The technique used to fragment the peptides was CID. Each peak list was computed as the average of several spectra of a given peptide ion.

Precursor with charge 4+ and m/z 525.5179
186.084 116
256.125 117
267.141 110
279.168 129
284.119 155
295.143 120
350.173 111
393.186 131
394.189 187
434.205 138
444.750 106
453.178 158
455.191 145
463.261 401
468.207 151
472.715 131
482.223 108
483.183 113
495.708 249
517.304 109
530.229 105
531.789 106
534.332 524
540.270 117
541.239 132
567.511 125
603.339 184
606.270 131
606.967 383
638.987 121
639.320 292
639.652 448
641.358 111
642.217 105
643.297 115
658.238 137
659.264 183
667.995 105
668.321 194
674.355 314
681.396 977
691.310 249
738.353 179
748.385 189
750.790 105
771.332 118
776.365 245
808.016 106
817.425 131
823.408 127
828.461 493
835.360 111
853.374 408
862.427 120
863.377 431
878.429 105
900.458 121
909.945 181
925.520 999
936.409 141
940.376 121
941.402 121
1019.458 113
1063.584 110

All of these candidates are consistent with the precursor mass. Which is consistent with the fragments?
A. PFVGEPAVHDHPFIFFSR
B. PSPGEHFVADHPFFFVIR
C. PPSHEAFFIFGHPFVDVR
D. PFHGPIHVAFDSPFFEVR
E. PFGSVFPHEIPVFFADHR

The peptide is PSPGEHFVADHPFFFVIR (B). b and y ion matches: 2 for A, 10 for B, 1 for C, 1 for D and 1 for E.

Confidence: high, 99%
Annotation: y7 = 925.520, y5 = 681.396, y4 = 534.332, y6 = 828.461, y7²⁺ = 463.261, y11²⁺ = 674.355, y17³⁺+i = 668.321, PGE internal = 284.119, b5 = 468.207, y15-H2O²⁺ = 900.458, y16³⁺ = 638.987, b10-H2O = 1019.458, y4-NH3 = 517.304, y8²⁺ = 531.789, y17³⁺ = 667.995